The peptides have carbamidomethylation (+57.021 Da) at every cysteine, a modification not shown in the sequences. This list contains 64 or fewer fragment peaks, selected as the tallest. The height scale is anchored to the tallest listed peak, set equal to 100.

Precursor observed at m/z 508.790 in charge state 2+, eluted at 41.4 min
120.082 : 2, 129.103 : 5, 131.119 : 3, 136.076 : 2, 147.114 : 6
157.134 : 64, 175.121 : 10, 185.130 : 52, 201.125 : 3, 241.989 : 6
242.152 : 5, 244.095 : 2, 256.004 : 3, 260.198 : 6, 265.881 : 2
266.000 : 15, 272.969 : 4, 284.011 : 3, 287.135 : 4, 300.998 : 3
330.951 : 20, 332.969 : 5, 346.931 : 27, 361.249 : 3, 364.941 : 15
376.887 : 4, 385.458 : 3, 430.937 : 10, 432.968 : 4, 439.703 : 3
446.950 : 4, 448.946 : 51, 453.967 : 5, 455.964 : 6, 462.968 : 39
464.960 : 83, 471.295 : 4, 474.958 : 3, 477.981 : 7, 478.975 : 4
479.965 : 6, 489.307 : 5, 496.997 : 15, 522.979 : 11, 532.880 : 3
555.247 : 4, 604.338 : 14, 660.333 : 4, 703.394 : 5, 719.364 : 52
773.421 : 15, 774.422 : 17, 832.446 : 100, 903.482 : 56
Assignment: LALDDQTLK (0.99)
Monoisotopic mass: 1015.5550 Da; Share of listed intensity explained: 46%; Backbone bonds with an ion: 8 of 8; Source protein: Interleukin-18 receptor accessory protein (IL18RAP, O95256); Protein positions: 500-508; Precursor neutral mass: 1015.565 Da; Order not fixed by the main ion series: none
Assignments:
120.082 : 2 n/a, 129.103 : 5 y1-H2O, 131.119 : 3 n/a, 136.076 : 2 n/a, 147.114 : 6 y1
157.134 : 64 a2, 175.121 : 10 n/a, 185.130 : 52 b2, 201.125 : 3 n/a, 241.989 : 6 n/a
242.152 : 5 n/a, 244.095 : 2 internal-DQ, 256.004 : 3 n/a, 260.198 : 6 y2, 265.881 : 2 n/a
266.000 : 15 n/a, 272.969 : 4 n/a, 284.011 : 3 n/a, 287.135 : 4 n/a, 300.998 : 3 n/a
330.951 : 20 n/a, 332.969 : 5 n/a, 346.931 : 27 n/a, 361.249 : 3 y3, 364.941 : 15 n/a
376.887 : 4 n/a, 385.458 : 3 n/a, 430.937 : 10 n/a, 432.968 : 4 n/a, 439.703 : 3 n/a
446.950 : 4 n/a, 448.946 : 51 n/a, 453.967 : 5 n/a, 455.964 : 6 n/a, 462.968 : 39 n/a
464.960 : 83 n/a, 471.295 : 4 y4-H2O, 474.958 : 3 n/a, 477.981 : 7 n/a, 478.975 : 4 n/a
479.965 : 6 n/a, 489.307 : 5 y4, 496.997 : 15 n/a, 522.979 : 11 n/a, 532.880 : 3 n/a
555.247 : 4 n/a, 604.338 : 14 y5, 660.333 : 4 n/a, 703.394 : 5 n/a, 719.364 : 52 y6
773.421 : 15 n/a, 774.422 : 17 n/a, 832.446 : 100 y7, 903.482 : 56 y8

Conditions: Species of origin: Homo sapiens. Fragmentation was done with HCD.